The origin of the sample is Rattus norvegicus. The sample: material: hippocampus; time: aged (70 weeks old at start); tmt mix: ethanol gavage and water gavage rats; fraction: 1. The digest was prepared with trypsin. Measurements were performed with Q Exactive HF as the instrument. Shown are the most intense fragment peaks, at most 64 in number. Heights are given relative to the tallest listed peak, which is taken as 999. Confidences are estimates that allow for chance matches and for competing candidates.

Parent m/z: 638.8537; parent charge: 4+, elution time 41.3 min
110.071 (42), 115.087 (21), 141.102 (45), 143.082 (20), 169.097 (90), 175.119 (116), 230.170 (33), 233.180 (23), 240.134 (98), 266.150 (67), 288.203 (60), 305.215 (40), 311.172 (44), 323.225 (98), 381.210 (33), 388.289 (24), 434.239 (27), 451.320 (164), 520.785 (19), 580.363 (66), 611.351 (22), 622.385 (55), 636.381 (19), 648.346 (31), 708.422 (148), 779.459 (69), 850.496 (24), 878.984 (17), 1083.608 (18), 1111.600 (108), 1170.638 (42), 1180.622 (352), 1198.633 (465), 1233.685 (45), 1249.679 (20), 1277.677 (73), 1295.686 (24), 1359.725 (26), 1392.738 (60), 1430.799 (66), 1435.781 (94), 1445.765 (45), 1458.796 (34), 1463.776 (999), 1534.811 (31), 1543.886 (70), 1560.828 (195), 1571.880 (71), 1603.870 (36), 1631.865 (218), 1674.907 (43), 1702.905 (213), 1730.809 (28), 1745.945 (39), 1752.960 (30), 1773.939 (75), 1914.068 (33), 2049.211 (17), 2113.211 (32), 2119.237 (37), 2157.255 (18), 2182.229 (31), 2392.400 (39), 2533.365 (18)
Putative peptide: (+304.21)-RPC(+57.02)GPPAASPPAPAAAAAGEK(+304.21)
Assignment confidence: firm
Also possible: none
Mods: a TMTpro tag on the N-terminus, carbamidomethylation on C3 and a TMTpro tag on K21; Formula: C99[13C]14H184N28[15N]4O32S; Calculated mass: 2551.3826 Da; Precursor error: +1.2 ppm; Explained intensity: 77%; Cleavages seen: 13 of 20; Protein's organism: Rattus norvegicus; Measured neutral mass: 2551.386 Da; Residues whose order the peaks leave open: R1-A7, A18-G19
Annotation: {"115.087": "int. AA-CO", "141.102": "int. PA-CO", "143.082": "int. AA", "169.097": "int. PA", "240.134": "int. PAA", "266.150": "int. PPA", "305.215": "intact tag", "311.172": "int. APAA", "434.239": "int. PPAPA", "451.320": "y1", "520.785": "b7^2+", "580.363": "y2", "648.346": "b10^2+", "708.422": "y4", "779.459": "y5", "850.496": "y6", "1083.608": "a8", "1111.600": "b8", "1170.638": "a9", "1180.622": "b9-H2O", "1198.633": "b9", "1277.677": "b10-H2O", "1295.686": "b10", "1392.738": "b11", "1435.781": "a12", "1445.765": "b12-H2O", "1463.776": "b12", "1560.828": "b13", "1603.870": "a14", "1631.865": "b14", "1674.907": "a15", "1702.905": "b15", "1745.945": "a16", "1773.939": "b16"}